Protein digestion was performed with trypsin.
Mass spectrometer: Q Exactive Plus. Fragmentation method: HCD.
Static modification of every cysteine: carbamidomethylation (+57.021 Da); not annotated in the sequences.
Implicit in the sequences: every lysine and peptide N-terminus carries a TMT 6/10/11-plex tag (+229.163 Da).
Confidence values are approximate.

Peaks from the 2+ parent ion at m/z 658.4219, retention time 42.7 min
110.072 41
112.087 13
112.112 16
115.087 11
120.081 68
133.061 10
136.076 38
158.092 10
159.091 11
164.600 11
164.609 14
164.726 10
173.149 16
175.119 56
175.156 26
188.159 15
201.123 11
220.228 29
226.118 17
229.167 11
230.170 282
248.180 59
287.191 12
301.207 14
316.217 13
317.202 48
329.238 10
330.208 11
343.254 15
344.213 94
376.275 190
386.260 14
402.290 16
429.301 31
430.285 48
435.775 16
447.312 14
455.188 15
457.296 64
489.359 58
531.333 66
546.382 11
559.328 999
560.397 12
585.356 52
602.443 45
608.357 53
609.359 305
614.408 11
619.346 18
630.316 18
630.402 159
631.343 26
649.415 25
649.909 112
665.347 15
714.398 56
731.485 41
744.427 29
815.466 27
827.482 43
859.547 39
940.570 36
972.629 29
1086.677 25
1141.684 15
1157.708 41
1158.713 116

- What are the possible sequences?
  NLQELLK
Confidence: near certain, 99%
Other possibilities: -

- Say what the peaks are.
  230.17  cleaved tag
316.22  a1
344.21  b1
376.28  y1
429.30  a2
457.30  b2
489.36  y2
585.36  b3
602.44  y3
649.42  parent-H2O 2+
649.91  parent-NH3 2+
714.40  b4
731.49  y4
827.48  b5
859.55  y5
940.57  b6
972.63  y6